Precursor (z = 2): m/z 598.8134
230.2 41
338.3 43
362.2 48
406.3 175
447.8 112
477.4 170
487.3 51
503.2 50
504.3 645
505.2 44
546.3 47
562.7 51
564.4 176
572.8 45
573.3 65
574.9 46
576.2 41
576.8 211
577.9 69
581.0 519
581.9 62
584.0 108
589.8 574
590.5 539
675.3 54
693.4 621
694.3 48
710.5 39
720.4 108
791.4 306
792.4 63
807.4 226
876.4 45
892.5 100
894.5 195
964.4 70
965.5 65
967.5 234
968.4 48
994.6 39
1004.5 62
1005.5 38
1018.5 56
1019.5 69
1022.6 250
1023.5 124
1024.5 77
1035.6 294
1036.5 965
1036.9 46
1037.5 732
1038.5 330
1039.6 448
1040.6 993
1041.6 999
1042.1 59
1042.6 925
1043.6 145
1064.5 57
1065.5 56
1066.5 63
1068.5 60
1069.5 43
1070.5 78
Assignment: (+304.21)-TASENSQR
Confidence in the match: 0.99
Mods: a TMTpro tag on the N-terminus | Monoisotopic mass: 1195.6118 Da | Intensity explained: 31% | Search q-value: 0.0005 | Species: Homo sapiens | Observed mass: 1195.612 Da
Marked peaks: y4 504.3, y6 720.4, y7 791.4, b1 406.3, b2 477.4, b3 564.4, b4 693.4, b5 807.4, b6 894.5, b7 1022.6, y4-NH3 487.3, b3-H2O 546.3, b4-H2O 675.3, b6-H2O 876.4, b7-H2O 1004.5, a7 994.6, precursor-H2O(2+) 589.8, y4 isotope 505.2, b4 isotope 694.3, y7 isotope 792.4, b7 isotope 1023.5

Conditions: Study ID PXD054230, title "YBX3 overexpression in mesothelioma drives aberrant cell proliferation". Taxonomy: Homo sapiens. Sample conditions: material: cultured cells; mixed conditions: mesothelioma patient-derived cell lines 7T, 8T, 13T and healthy primary control cells. The proteins were cleaved with trypsin. Instrument used: Orbitrap Fusion Lumos. Fragmentation used: CID. Expect fragment mass errors of up to 0.5 m/z.